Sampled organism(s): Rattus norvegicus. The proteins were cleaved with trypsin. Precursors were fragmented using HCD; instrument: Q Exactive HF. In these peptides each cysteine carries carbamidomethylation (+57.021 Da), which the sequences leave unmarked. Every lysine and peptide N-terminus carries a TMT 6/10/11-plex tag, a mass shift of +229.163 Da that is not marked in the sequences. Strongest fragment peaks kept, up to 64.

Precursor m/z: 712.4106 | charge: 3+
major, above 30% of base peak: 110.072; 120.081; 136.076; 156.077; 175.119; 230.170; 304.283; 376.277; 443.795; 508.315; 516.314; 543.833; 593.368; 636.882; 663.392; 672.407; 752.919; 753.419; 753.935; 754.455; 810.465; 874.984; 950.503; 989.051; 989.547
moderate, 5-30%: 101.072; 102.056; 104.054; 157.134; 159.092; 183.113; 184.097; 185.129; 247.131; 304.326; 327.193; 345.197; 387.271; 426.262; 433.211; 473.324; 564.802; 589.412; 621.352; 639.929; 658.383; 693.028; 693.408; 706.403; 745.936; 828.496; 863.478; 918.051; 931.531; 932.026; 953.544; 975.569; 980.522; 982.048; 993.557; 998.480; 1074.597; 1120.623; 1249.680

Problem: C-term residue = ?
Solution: The residue is arginine (R).

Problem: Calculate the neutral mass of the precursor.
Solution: Multiplying (m/z − 1.00728) by 3 gives a neutral mass of 2134.210 Da.

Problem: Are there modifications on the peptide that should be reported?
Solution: The answer is no.

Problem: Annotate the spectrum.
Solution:
imm(E): 102.056
imm(F): 120.081
y1: 175.119
cleaved tag: 230.170
y3: 387.271
b4++: 443.795
b5++: 508.315
y4: 516.314
b6++: 543.833
b7++: 593.368
b8++: 636.882
b9-H2O++: 663.392
b9++: 672.407
precursor-H2O+++: 706.403
b10++: 745.936
b11++: 810.465
y7: 863.478
b12++: 874.984
b13++: 931.531
b13++ isotope: 932.026
y8: 950.503

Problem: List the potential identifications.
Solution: GKIEEAVSAFEELVR, 99%

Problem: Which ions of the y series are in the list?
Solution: y1, y3, y4, y7 and y8.